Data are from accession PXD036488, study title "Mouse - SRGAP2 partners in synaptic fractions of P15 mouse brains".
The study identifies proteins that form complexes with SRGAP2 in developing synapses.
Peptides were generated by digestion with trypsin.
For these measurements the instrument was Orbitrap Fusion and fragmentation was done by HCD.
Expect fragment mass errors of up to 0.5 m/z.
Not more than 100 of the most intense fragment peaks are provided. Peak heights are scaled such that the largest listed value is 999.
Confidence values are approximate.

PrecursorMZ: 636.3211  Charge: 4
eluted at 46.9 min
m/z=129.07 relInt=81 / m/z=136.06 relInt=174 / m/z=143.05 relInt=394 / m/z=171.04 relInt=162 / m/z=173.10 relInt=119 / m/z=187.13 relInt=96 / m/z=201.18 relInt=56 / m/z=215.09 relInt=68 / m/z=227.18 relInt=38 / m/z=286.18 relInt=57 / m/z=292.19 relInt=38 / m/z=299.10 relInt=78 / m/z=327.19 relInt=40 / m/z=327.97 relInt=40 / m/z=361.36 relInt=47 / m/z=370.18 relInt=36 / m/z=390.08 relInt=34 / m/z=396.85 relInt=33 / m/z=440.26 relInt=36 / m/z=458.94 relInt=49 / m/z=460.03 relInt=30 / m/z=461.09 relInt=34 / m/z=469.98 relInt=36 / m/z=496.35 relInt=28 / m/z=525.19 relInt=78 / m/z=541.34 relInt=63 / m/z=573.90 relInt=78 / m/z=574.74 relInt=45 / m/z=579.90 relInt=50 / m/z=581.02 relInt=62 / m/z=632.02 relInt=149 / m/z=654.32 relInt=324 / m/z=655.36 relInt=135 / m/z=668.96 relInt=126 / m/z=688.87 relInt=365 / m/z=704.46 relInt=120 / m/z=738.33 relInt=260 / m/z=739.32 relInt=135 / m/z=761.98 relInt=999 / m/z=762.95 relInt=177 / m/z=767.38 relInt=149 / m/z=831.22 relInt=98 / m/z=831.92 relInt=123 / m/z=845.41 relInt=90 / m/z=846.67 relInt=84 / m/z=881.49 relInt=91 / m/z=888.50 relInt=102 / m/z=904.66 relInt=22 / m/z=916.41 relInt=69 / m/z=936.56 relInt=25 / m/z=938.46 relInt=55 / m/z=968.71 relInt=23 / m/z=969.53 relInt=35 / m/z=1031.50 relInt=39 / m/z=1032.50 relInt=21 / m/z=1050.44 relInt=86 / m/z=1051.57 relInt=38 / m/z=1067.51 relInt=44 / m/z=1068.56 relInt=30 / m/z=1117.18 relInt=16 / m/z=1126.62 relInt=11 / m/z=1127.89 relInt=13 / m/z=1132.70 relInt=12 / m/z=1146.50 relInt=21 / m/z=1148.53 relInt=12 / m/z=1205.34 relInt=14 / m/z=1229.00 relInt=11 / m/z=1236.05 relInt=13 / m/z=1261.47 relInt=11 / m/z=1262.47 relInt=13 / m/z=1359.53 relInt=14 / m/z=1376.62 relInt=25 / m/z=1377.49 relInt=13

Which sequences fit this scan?
LIRAAEINGEVDDDDAGGEWRLK
Certainty: 99%
Next best: none close

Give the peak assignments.
b21^3+ at 761.98 | y12^2+ at 688.87 | b6 at 654.32 | y13^2+ at 738.33 | b7 at 767.38 | b6 13C at 655.36 | y16^2+ at 888.50 | y15^2+ at 831.22 | b8 at 881.49 | y7 at 845.41 | b10-NH3 at 1050.44 | y1-H2O at 129.07 | y10^2+ at 573.90 | b5 at 525.19 | y8 at 916.41 | b9 at 938.46 | y8^2+ at 458.94 | b10 at 1067.51 | y9 at 1031.50 | b10-NH3 13C at 1051.57 | b2 at 227.18 | b9^2+ at 469.98 | b10 13C at 1068.56 | y12 at 1376.62 | y9 13C at 1032.50 | y10 at 1146.50 | y12 13C at 1377.49 | y11 at 1261.47

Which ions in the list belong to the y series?
y7, y8, y9, y10, y11, y12, y13, y15 and y16.

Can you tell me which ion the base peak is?
The annotation at m/z 761.98 is b21^3+, which stands for the first 21 residues (LIRAAEINGEVDDDDAGGEWR), charge 3+.

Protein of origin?
Unconventional myosin-XVIIIa (Myo18a, Q9JMH9), residues 1348 to 1370.